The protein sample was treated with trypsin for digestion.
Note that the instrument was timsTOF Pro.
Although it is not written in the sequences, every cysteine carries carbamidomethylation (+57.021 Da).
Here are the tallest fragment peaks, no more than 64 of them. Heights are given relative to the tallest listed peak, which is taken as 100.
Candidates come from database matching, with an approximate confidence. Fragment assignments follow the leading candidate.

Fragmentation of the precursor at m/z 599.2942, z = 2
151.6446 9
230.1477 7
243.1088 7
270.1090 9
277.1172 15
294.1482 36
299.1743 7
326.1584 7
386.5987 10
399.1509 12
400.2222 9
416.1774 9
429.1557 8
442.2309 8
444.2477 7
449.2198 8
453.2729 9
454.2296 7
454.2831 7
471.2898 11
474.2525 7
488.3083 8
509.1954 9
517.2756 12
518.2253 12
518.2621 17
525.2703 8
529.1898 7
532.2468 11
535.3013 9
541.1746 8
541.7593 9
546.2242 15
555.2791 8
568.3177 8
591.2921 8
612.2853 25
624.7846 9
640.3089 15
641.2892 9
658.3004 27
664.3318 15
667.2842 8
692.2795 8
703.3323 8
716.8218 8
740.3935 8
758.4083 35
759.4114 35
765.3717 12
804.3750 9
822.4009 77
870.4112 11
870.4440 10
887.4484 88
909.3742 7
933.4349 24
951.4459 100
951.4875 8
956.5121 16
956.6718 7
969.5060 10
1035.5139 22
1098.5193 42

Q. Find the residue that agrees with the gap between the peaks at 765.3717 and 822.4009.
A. That is a gap of 57.0292, so it matches glycine (G) (residue mass 57.0215).

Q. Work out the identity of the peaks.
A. 294.1482 (y2); 664.3318 (y5); 765.3717 (y6); 822.4009 (y7); 951.4459 (y8); 1098.5193 (y9); 230.1477 (y2-CH4SO); 277.1172 (y2-NH3); 471.2898 (y4-CH4SO); 518.2621 (y4-NH3); 758.4083 (y7-CH4SO); 887.4484 (y8-CH4SO); 933.4349 (y8-H2O); 416.1774 (int GTEQ); 518.2253 (int EQLM(+15.99))

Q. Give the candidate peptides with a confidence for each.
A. VFEGTEQLM(+15.99)K
How sure: very high, 99%

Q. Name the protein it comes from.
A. trypsin (GSONMT00007920001, A0A060XWS0, Oncorhynchus mykiss), residues 81 to 90; number of other genes with the same peptide: 7.

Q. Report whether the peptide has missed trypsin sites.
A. None present.

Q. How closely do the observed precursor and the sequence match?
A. With a calculated m/z of 599.2946, the error comes to -0.7 ppm.